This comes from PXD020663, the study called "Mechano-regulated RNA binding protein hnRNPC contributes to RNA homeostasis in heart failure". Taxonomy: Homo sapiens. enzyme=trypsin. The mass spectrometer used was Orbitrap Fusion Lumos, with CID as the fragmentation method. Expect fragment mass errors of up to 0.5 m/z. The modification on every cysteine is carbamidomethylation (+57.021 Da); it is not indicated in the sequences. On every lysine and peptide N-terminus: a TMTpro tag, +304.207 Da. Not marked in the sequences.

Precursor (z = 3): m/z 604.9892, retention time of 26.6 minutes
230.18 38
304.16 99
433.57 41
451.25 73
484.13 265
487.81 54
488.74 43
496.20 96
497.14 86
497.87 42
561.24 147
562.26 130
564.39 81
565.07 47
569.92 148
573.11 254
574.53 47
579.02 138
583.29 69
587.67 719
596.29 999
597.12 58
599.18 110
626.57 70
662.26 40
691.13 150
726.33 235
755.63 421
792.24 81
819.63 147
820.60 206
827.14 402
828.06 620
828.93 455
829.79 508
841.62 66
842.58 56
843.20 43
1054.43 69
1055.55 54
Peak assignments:
755.63	b7++
691.13	b6++ or y8++
599.18	precursor-H2O+++
304.16	y2
626.57	y7++
433.57	y4++
Plausible peptides: {"QEEEQKEER": "95%"}
PTMs: only the fixed ones
Elemental formula: C63[13C]14H127N17[15N]4O28
Theoretical neutral mass: 1811.9511 Da
Precursor mass error: -2.9 ppm
Bond coverage: 3 of 8
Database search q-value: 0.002
Protein: Myomesin-3 (MYOM3, Q5VTT5)
Species: Homo sapiens
Observed mass: 1811.946 Da
Residues whose order the peaks leave open: Q1-E2, E3-Q5, K6-E7, E8-R9